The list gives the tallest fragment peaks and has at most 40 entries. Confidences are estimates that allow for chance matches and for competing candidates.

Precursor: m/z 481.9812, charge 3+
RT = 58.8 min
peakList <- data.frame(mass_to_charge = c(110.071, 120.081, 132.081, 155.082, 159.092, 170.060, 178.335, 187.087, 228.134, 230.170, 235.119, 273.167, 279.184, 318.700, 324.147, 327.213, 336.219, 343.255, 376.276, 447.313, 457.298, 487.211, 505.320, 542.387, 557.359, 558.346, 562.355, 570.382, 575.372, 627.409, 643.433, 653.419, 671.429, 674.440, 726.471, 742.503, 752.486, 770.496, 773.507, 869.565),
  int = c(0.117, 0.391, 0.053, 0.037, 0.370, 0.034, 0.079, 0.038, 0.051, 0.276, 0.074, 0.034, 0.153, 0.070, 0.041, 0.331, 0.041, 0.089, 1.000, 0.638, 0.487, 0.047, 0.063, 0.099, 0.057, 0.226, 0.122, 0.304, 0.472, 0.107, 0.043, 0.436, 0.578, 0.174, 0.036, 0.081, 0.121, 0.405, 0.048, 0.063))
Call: [TMT6plex]-LNITVVQAK[TMT6plex]
Posterior probability: 99%
Modifications: a TMT 6/10/11-plex tag on the N-terminus and a TMT 6/10/11-plex tag on K9 | Elemental formula: C60[13C]8H120N14[15N]2O17 | Precursor mass error: -0.6 ppm | Intensity explained: 72% | Bonds covered: 8 of 8 | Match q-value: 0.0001 | Protein: Toll-interacting protein (TOLLIP, Q9H0E2) | Organism: Homo sapiens | Order not shown by the fragments: none
Assignments: {"228.134": "int(NI)", "230.170": "intact tag", "343.255": "b1", "376.276": "y1", "447.313": "y2", "457.298": "b2", "542.387": "a3", "557.359": "y3-H2O", "558.346": "y3-NH3", "570.382": "b3", "575.372": "y3", "643.433": "a4", "653.419": "b4-H2O", "671.429": "b4", "674.440": "y4", "742.503": "a5", "752.486": "b5-H2O", "770.496": "b5", "773.507": "y5", "869.565": "b6"}

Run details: Material from Homo sapiens was analysed. The sample: material: cultured cells. Protease for the digest: trypsin. How were the spectra acquired? On Orbitrap Fusion Lumos, using HCD.